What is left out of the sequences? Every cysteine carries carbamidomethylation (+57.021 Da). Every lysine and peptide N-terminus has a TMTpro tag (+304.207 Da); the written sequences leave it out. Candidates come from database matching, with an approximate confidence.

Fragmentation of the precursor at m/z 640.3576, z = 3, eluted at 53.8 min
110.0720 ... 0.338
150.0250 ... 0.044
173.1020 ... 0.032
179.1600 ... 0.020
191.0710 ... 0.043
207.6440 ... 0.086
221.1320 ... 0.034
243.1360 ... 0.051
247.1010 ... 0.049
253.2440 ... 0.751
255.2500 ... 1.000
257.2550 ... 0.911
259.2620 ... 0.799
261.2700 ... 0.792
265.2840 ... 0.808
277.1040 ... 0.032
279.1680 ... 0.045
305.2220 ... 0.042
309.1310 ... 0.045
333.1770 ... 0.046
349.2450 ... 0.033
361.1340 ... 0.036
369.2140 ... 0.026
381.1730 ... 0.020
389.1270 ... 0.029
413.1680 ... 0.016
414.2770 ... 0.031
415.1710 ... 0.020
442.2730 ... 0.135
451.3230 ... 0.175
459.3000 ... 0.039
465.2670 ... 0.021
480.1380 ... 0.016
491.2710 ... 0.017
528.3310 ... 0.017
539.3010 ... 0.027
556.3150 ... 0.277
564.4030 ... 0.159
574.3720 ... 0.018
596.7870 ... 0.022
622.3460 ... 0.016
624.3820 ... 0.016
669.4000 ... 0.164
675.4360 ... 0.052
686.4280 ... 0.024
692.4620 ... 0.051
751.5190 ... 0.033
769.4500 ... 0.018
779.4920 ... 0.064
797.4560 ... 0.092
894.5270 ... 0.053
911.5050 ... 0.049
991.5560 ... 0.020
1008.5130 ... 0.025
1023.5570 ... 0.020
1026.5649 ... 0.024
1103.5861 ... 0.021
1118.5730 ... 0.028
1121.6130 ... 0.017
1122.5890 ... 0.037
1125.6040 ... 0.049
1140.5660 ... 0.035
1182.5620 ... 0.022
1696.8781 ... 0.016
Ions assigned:
y1 +K 451.3230
y2 +L 564.4030
y3 +Q 692.4620
y4 +S 779.4920
y5 +D 894.5270
b1 +H 442.2730
b2 +N 556.3150
b3 +L 669.4000
b4 +Q 797.4560
b5 +N 911.5050
b7 +ND 1140.5660
y3-NH3 675.4360
b6-NH3 1008.5130
a1 414.2770
H immonium 110.0720
Best match: HNLQNNDSQLK
Match probability: 99%
Could also be: none
Explained intensity: 21%
Bond coverage: 10 of 10
Residues the ladder does not order: none

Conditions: The sample was obtained from Cricetulus griseus. The protease here was trypsin. The measurements were made on timsTOF Pro.